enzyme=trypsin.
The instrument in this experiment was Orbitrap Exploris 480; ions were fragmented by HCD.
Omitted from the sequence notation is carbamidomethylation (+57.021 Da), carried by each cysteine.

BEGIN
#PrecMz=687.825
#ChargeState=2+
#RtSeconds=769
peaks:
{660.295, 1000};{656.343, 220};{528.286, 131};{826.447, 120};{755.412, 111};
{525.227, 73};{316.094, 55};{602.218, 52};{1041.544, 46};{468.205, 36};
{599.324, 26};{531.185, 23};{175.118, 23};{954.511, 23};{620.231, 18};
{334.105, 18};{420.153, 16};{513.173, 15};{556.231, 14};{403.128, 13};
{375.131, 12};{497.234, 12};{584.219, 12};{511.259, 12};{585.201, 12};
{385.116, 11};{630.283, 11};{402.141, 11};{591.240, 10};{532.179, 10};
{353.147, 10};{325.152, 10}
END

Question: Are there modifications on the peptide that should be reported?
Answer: Yes (oxidation on M3).

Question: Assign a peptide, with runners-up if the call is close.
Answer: EGM[Oxidation]SQAVGAPGAQR - 99%

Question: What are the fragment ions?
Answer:
175.118 → y1
316.094 → b3-H2O
334.105 → b3
403.128 → b4-H2O
420.153 → internal-GM[Oxidation]SQ
511.259 → y5-NH3
528.286 → y5
531.185 → b5-H2O
556.231 → b6-CH4SO
599.324 → y6
602.218 → b6-H2O
620.231 → b6
656.343 → y7
755.412 → y8
826.447 → y9
954.511 → y10
1041.544 → y11

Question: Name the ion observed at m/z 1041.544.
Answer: The ion at m/z 1041.544 is y11, corresponding to the last 11 residues (SQAVGAPGAQR), charge 1+.

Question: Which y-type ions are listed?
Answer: y1, y5, y6, y7, y8, y9, y10 and y11.

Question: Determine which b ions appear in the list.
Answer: b3 and b6.